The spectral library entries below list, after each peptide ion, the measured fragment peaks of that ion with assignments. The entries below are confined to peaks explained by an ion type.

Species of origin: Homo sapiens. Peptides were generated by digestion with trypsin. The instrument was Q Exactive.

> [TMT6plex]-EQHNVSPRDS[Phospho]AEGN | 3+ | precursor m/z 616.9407
110.071  100 <imm(H)> / 112.087  6 <imm(R-NH3)> / 133.060  31 <y1+> / 173.055  25 <y2-NH3+> / 190.082  7 <y2+>
230.169  22 <tag ion> / 312.667  37 <b3++> / 331.217  13 <a1+> / 359.212  44 <b1+> / 361.176  6 <b4-NH3++>
369.689  58 <b4++> / 459.275  19 <a2+> / 487.270  87 <b2+> / 596.334  13 <a3+> / 624.329  28 <b3+>
646.829  6 <b9++> / 681.339  15 <b10-H3PO4++> / 738.370  13 <b4+> / 781.380  6 <b12-H3PO4++> / 827.359  9 <y8-H3PO4+>
837.440  6 <b5+> / 914.391  10 <y9-H3PO4+>
Match confidence: firm

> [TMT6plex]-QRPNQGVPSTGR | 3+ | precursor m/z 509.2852
112.087  31 <imm(R-NH3)> / 157.097  12 <int GV> / 158.092  31 <y1-NH3+> / 167.081  12 <int PS-H2O> / 175.119  49 <y1+>
185.092  10 <int PS> / 212.103  12 <int PN> / 215.114  12 <y2-NH3+> / 230.170  45 <tag ion> / 259.139  14 <y5++>
354.703  15 <b4-NH3++> / 358.229  17 <b1+> / 363.216  12 <b4++> / 420.219  22 <y4+> / 455.756  54 <b6++>
497.303  50 <b2-NH3+> / 500.245  17 <y5-NH3+> / 505.290  36 <b7++> / 517.273  100 <y5+> / 597.333  9 <b9++>
673.361  16 <y7+> / 708.398  18 <b4-NH3+> / 893.477  20 <b6-NH3+> / 910.503  12 <b6+> / 1012.516  28 <y10+>
Match confidence: firm